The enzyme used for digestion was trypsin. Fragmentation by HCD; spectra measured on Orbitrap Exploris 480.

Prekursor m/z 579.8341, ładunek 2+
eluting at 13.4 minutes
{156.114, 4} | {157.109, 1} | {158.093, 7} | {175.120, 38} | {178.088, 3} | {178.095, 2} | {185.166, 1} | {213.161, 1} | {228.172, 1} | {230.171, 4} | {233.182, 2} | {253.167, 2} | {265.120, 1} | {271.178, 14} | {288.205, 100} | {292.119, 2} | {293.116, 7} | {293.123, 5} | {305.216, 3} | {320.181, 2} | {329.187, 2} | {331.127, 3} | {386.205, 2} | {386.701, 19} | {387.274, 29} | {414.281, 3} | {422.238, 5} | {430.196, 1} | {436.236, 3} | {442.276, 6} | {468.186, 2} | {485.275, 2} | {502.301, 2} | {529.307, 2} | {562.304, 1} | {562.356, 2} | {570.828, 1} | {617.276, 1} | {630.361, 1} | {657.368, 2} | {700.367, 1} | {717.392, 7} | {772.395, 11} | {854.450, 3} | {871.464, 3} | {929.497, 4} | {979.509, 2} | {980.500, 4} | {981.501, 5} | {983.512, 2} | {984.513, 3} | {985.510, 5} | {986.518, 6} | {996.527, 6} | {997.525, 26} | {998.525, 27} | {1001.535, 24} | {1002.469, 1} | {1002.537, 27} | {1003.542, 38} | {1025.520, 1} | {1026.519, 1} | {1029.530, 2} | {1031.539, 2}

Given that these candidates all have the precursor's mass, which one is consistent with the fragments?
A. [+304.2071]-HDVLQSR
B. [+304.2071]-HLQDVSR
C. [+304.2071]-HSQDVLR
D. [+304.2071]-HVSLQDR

Option C.

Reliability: 99%
Peaks accounted for: 157.109 y1-H2O; 158.093 y1-NH3; 175.120 y1; 185.166 int. VL-CO; 213.161 int. VL; 271.178 y2-NH3; 288.205 y2; 305.216 tag ion; 331.127 int. SQD; 386.701 b4(2+); 387.274 y3; 414.281 a1; 430.196 int. SQDV; 436.236 b5(2+); 442.276 b1; 485.275 y4-NH3; 502.301 y4; 529.307 b2; 570.828 p-H2O(2+); 630.361 y5; 657.368 b3; 700.367 y6-NH3; 717.392 y6; 772.395 b4; 871.464 b5